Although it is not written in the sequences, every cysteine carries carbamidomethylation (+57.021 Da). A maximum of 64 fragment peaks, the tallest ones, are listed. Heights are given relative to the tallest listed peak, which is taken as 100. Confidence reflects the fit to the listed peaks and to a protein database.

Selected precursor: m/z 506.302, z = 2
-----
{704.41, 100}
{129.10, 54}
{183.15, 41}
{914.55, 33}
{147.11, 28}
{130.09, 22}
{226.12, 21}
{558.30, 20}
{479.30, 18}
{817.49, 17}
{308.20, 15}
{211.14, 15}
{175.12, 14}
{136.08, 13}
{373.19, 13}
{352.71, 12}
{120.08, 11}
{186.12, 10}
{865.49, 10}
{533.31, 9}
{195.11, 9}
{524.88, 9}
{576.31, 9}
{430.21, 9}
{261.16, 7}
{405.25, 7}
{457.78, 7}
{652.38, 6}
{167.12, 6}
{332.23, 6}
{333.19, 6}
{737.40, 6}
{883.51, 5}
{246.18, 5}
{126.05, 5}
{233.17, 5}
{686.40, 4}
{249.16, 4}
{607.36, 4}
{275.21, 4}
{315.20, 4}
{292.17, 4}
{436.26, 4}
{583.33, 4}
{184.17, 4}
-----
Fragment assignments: 120.08: imm(F), 129.10: y1-H2O, 130.09: y1-NH3, 147.11: y1, 167.12: a2, 183.15: int. PL-CO, 186.12: int. GK, 195.11: b2, 211.14: int. PL, 226.12: int. PQ, 275.21: y2, 308.20: b3, 315.20: y3-NH3, 332.23: y3, 333.19: int. FGK, 352.71: y6²⁺, 373.19: int. PQF, 405.25: b4, 430.21: int. PQFG, 436.26: int. PLPQ, 457.78: y8²⁺, 479.30: y4, 533.31: b5, 558.30: int. PQFGK, 583.33: int. PLPQF, 607.36: y5, 704.41: y6, 737.40: b7, 817.49: y7, 865.49: b8, 914.55: y8
Call: PPLPQFGKK 0.99
Modified residues: none
Formula: C49H78N12O11
Calculated monoisotopic mass: 1010.5913 Da
Matched intensity: 85%
Backbone bonds with an ion: 8 of 8
From protein: Creatine kinase S-type, mitochondrial (CKMT2, P17540)
Protein positions: 411-419
Taxon: Homo sapiens
Precursor neutral mass: 1010.589 Da
Residues the ladder does not order: none

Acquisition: The biological source of the sample is Homo sapiens. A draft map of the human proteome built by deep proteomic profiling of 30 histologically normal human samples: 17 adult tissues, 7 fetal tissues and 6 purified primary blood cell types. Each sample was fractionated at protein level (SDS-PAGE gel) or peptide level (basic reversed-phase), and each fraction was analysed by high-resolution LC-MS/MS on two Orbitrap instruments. Ion dissociation was performed by HCD.